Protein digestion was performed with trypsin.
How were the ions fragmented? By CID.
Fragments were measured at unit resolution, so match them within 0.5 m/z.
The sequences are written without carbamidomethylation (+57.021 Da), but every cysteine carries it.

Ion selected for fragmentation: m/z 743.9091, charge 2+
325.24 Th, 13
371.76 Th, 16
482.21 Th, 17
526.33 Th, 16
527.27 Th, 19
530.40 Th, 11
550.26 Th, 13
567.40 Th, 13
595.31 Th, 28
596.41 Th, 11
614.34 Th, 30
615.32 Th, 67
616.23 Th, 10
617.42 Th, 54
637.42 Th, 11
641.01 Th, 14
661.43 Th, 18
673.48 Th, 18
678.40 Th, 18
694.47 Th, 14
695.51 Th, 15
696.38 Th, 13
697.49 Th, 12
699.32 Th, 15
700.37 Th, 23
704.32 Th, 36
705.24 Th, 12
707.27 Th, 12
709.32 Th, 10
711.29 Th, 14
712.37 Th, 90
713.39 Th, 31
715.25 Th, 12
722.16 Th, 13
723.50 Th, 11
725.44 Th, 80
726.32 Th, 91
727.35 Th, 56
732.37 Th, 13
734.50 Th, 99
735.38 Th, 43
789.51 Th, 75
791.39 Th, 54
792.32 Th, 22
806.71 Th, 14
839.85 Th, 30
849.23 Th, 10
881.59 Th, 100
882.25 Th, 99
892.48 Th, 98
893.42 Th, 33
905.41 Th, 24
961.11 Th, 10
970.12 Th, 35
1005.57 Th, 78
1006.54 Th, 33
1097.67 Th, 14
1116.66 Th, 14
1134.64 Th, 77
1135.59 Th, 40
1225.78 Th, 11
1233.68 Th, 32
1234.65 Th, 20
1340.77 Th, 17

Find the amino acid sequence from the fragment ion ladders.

The precursor at m/z 743.9091 with charge 2+ has a neutral mass of 1485.804 Da.

y series | from C-terminus | start H2O + H+ (19.018):
y? 617.42: +598.40 = residues not identified by this step
y? 704.32: +86.90 = S
y? 791.39: +87.07 = S
y? 892.48: +101.09 = T
y? 1005.57: +113.09 = L/I
y? 1134.64: +129.07 = E
y? 1233.68: +99.04 = V
The whole peptide (MH+) lies 253.13 above the last y ion, matching a gap that may be P + R (this step gives no order)

The b ions, taken from the N-terminus, build up from a proton (1.007):
b? 482.21: +481.20 = residues not identified by this step
b? 595.31: +113.10 = L/I
b? 1097.67: +502.36 = residues not identified by this step
b? 1225.78: +128.11 = K/Q
b? 1340.77: +114.99 = D
Difference between MH+ less water and the last b ion: 128.03 = K/Q

Between the cleavages of b 1097.67 and y 617.42, by the precursor mass: 227.27 = a gap that may be A + R, or K/Q + V, or L/I + N (this step gives no order)

Reading, N- to C-terminus: (253.13 Da)VELTSS(227.27 Da)(K/Q)D(K/Q) (unresolved stretches are given as masses). L stands for leucine or isoleucine, which have the same mass.

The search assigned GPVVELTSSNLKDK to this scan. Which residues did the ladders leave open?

GPV accounts for the 253.13 gap (calc. 253.143).
NL accounts for the 227.27 gap (calc. 227.127).
Calculated mass 1485.804 Da; observed 1485.804 Da.

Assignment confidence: 99%
Fragment assignments:
  892.48 y8
  1005.57 y9
  1134.64 y10
  791.39 y7
  617.42 y5
  1135.59 y10 iso1
  704.32 y6
  893.42 y8 iso1
  1006.54 y9 iso1
  1233.68 y11
  595.31 b6
  792.32 y7 iso1
  1234.65 y11 iso1
  678.40 b7-H2O
  1340.77 b13
  482.21 b5
  1097.67 b11
  325.24 a4
  567.40 a6
  705.24 y6 iso1
  1225.78 b12
  596.41 b6 iso1